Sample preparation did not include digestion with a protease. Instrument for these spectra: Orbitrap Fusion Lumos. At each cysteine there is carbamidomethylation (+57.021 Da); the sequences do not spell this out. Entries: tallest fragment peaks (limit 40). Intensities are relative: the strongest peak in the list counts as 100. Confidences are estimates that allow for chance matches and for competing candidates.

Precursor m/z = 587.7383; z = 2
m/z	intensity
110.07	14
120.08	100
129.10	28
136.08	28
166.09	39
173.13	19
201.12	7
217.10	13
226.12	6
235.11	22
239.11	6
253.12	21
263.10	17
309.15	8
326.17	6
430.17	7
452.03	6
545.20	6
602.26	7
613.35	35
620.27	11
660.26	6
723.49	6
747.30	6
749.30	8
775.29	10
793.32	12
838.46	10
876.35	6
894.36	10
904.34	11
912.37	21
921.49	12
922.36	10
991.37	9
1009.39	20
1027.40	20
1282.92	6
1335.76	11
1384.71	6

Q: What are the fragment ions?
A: 110.07 (imm. H), 120.08 (imm. F), 136.08 (imm. Y), 166.09 (y(1)), 235.11 (a(2)), 239.11 (internal HT), 253.12 (y(2)), 263.10 (b(2)), 430.17 (internal YEH), 545.20 (internal DYEH), 602.26 (y(5)-H2O), 620.27 (y(5)), 749.30 (y(6)), 775.29 (b(6)-H2O), 793.32 (b(6)), 894.36 (y(7)-H2O), 904.34 (b(7)-H2O), 912.37 (y(7)), 922.36 (b(7)), 991.37 (b(8)-H2O), 1009.39 (b(8)), 1027.40 (y(8))

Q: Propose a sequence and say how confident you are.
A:
#1 FDYEHTESF	high, 99%